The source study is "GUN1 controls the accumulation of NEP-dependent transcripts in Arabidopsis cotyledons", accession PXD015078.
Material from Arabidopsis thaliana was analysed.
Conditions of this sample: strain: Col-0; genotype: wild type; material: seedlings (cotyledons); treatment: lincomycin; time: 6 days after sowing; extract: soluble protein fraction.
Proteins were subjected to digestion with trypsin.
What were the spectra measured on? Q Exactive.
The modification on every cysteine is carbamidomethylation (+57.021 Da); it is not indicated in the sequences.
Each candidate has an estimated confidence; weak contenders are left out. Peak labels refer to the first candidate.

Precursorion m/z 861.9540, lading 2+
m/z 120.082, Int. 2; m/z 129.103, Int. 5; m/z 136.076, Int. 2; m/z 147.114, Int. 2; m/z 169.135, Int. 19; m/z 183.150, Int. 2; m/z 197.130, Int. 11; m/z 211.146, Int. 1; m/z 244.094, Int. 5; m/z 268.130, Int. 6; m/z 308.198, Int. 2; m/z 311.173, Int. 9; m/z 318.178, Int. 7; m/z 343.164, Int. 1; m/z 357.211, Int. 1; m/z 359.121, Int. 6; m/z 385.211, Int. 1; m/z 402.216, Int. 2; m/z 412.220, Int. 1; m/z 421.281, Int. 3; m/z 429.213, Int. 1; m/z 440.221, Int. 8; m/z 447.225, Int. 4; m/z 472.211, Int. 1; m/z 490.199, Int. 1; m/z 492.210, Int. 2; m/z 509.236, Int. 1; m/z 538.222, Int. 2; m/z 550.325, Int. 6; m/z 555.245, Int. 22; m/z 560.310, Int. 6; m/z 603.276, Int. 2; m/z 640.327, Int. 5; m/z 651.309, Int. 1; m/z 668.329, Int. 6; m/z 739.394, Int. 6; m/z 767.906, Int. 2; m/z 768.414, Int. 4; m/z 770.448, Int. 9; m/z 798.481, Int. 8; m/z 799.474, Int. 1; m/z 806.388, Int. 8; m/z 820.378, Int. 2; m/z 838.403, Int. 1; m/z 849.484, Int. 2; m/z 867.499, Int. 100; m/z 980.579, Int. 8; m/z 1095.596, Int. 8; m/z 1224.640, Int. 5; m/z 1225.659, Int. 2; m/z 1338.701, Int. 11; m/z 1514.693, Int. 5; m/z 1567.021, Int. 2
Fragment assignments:
y9: 867.499
internal-PVNED: 555.245
internal-PV-CO: 169.135
internal-PV: 197.130
y13: 1338.701
internal-PVN: 311.173
y8: 770.448
y10: 980.579
y11: 1095.596
y4: 318.178
internal-NED: 359.121
internal-PPLLE: 550.325
internal-PVNEDI: 668.329
b3-H2O: 268.130
y6: 560.310
y12: 1224.640
y1-H2O: 129.103
internal-NE: 244.094
y5: 447.225
internal-IPPL: 421.281
y9-H2O: 849.484
y15²⁺: 767.906
internal-IPP: 308.198
internal-IP-CO: 183.150
y1: 147.114
internal-TPVN: 412.220
b8-H2O: 838.403
y5-H2O: 429.213
internal-IP: 211.146
b4: 385.211
internal-VNE: 343.164
Putative IDs:
1) STPVNEDIPPLLEGGGK	very strong
PTMs: none
Formula: C75H123N19O27
Bond coverage: 11 of 16
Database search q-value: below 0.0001
Neutral mass: 1721.893 Da
Residues the ladder does not order: S1-T2, P3-V4, P10-L11